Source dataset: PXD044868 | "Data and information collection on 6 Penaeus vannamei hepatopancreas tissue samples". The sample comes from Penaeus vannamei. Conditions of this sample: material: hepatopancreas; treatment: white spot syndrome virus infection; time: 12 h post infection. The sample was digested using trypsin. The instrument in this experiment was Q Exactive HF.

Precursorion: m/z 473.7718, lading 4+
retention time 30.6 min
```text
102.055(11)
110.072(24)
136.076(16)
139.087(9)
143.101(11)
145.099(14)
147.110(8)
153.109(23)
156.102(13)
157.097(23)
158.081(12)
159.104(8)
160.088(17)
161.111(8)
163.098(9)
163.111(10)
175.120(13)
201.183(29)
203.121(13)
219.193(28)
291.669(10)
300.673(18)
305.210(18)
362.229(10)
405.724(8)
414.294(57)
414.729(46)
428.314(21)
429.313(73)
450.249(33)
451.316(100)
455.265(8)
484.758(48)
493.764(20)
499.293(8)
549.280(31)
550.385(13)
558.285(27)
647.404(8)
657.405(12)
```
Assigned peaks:
- 102.055: imm(E)
- 110.072: imm(H)
- 291.669: b3-18^2+
- 300.673: b3^2+
- 305.210: tag ion
- 362.229: b1
- 405.724: b5-18^2+
- 414.729: b5^2+
- 450.249: b6^2+
- 451.316: y1
- 484.758: b7-18^2+
- 493.764: b7^2+
- 499.293: b2
- 549.280: b8-18^2+
- 550.385: y2
- 558.285: b8^2+
- 647.404: y3-17
Putative peptide: (+304.21)-GHTIDASELNVK(+304.21) (99%)
Modified residues: an iTRAQ 8-plex tag on the N-terminus and an iTRAQ 8-plex tag on K12
Formula: C68[13C]14H138N22[15N]2O26
Calculated monoisotopic mass: 1891.0624 Da
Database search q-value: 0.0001
Measured neutral mass: 1891.058 Da
Peptide ends: one end was not made by the enzyme
Order not fixed by the main ion series: I4-D5, L9-N10